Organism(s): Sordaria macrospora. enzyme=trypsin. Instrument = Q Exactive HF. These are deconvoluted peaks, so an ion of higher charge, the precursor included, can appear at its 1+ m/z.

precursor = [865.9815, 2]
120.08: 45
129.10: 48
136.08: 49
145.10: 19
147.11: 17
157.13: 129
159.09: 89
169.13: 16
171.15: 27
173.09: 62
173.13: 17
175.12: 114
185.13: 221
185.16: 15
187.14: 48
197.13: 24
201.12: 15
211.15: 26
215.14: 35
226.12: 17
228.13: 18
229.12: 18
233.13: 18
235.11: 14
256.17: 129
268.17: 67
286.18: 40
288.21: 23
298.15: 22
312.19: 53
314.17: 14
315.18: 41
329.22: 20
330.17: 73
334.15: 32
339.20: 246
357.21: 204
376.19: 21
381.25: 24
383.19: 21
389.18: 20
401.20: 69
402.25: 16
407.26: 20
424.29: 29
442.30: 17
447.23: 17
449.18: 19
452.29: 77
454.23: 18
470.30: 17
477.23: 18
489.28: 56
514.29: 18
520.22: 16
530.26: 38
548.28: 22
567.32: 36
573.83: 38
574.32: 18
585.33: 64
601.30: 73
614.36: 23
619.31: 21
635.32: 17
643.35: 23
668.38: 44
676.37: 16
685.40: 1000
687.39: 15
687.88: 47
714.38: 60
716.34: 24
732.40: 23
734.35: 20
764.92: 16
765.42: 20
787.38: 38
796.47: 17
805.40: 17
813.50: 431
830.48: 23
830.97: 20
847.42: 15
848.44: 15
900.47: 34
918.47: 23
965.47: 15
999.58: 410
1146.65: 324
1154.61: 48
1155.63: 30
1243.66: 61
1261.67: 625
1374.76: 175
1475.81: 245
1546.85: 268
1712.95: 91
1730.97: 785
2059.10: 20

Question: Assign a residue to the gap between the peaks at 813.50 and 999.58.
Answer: The residue matching the gap of 186.08 is tryptophan (W), residue mass 186.08.

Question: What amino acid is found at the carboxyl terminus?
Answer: R, arginine.

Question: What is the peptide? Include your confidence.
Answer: ALATIDFWKPVSNIR 99%

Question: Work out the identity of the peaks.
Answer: 175.12 y1 | 288.21 y2 | 402.25 y3 | 489.28 y4 | 685.40 y6 | 813.50 y7 | 999.58 y8 | 1146.65 y9 | 573.83 y9 2+ | 1261.67 y10 | 1374.76 y11 | 687.88 y11 2+ | 1475.81 y12 | 1546.85 y13 | 185.13 b2 | 256.17 b3 | 357.21 b4 | 470.30 b5 | 585.33 b6 | 918.47 b8 | 668.38 y6-NH3 | 796.47 y7-NH3 | 1243.66 y10-H2O | 764.92 y13-H2O 2+ | 765.42 y13-NH3 2+ | 339.20 b4-H2O | 452.29 b5-H2O | 567.32 b6-H2O | 714.38 b7-H2O | 900.47 b8-H2O | 157.13 a2 | 329.22 a4 | 442.30 a5 | 1730.97 precursor | 145.10 internal AT-CO | 169.13 internal PV-CO | 173.09 internal AT | 187.14 internal TI-CO | 197.13 internal PV | 201.12 internal ID-CO | 215.14 internal TI | 228.13 internal NI | 229.12 internal ID | 268.17 internal LAT-H2O | 286.18 internal LAT | 315.18 internal WK | 330.17 internal TID | 334.15 internal FW | 376.19 internal IDF | 401.20 internal ATID | 449.18 internal DFW | 477.23 internal TIDF | 120.08 imm. F | 159.09 imm. W

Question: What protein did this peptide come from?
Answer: Transketolase (SMACR_04018, A0A8S8ZPE7), residues 661 to 675.

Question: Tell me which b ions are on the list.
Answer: b2, b3, b4, b5, b6 and b8.